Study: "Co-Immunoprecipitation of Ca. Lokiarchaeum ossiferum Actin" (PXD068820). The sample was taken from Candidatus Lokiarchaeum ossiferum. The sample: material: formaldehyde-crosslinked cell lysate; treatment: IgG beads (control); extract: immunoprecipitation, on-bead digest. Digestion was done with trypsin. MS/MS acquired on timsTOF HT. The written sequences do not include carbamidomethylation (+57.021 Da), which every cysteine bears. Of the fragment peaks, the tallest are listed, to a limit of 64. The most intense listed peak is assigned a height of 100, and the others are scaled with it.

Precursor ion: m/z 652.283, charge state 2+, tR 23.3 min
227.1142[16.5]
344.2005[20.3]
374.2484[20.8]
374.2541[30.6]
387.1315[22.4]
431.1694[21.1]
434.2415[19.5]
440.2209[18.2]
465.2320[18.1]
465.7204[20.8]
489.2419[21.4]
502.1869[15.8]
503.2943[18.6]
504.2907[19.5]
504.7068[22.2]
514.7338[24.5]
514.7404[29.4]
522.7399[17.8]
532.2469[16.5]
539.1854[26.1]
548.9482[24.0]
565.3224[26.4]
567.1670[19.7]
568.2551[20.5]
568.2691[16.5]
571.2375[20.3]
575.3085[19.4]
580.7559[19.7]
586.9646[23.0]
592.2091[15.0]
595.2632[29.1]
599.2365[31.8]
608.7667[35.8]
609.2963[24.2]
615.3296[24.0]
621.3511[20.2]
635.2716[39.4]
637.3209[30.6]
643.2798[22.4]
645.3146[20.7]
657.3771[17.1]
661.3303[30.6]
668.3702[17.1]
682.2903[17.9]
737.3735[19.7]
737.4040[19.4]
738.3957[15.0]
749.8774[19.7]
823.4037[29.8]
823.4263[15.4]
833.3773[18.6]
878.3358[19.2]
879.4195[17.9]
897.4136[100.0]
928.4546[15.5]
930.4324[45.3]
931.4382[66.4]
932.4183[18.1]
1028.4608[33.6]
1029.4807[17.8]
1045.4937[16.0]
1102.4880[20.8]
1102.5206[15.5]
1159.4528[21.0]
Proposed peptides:
  SGMMCAYEARK, 99%
Mods: only the fixed ones
Cleavages seen: 6 of 10
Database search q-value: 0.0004
From protein: L-erythro-3,5-diaminohexanoate dehydrogenase N-terminal domain-containing protein (NEF87_002591, A0ABY6HUP6)
Location: 198-208
Annotated peaks: 374.2484: y3, 503.2943: y4, 514.7338: y8(2+), 567.1670: b5, 608.7667: y10(2+), 643.2798: p-18(2+), 737.4040: y6, 879.4195: y7-18, 897.4136: y7, 1028.4608: y8